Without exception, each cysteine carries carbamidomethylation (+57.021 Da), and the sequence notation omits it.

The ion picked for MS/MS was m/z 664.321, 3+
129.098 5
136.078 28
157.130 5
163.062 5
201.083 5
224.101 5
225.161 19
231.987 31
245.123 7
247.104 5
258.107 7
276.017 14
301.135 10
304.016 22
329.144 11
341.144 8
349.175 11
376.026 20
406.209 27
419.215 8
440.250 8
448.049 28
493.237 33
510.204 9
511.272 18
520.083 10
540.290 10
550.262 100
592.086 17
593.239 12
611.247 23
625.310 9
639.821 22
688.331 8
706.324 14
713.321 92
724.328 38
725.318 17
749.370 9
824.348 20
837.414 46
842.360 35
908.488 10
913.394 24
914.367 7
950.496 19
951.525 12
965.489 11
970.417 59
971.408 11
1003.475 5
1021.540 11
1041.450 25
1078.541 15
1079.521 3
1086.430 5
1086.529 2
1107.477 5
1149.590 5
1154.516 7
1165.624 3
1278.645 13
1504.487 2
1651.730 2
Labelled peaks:
* 406.209 = y4+
* 493.237 = y5+ +S
* 550.262 = y6+ +G
* 713.321 = y7+ +Y
* 842.360 = y8+ +E
* 913.394 = y9+ +A
* 970.417 = y10+ +G
* 1041.450 = y11+ +A
* 258.107 = b3+ +AEG
* 510.204 = b5+ +HD
* 611.247 = b6+ +T
* 724.328 = b7+ +I
* 837.414 = b8+ +I
* 419.215 = b8++
* 950.496 = b9+ +L
* 1021.540 = b10+ +A
* 511.272 = b10++
* 1078.541 = b11+ +G
* 1149.590 = b12+ +A
* 1278.645 = b13+ +E
* 639.821 = b13++
* 245.123 = y2-NH3+
* 824.348 = y8-H2O+
* 625.310 = y13-H2O++
* 593.239 = b6-H2O+
* 706.324 = b7-H2O+
* 329.144 = internal-AGAE
* 136.078 = Y immonium
Top hit: AEGHDTIILAGAEYGSGSSR 99%
PTMs: none; Calculated monoisotopic mass: 1989.9392 Da; Share of listed intensity explained: 67%; Bonds covered: 13 of 19; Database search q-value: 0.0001; Stretches of unproven order: A1-G3, H4-D5, G17-R20

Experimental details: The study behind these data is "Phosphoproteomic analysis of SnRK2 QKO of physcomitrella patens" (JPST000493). Experimental condition: organism: Physcomitrella patens. Enzyme: trypsin. The spectra were recorded on TripleTOF 5600.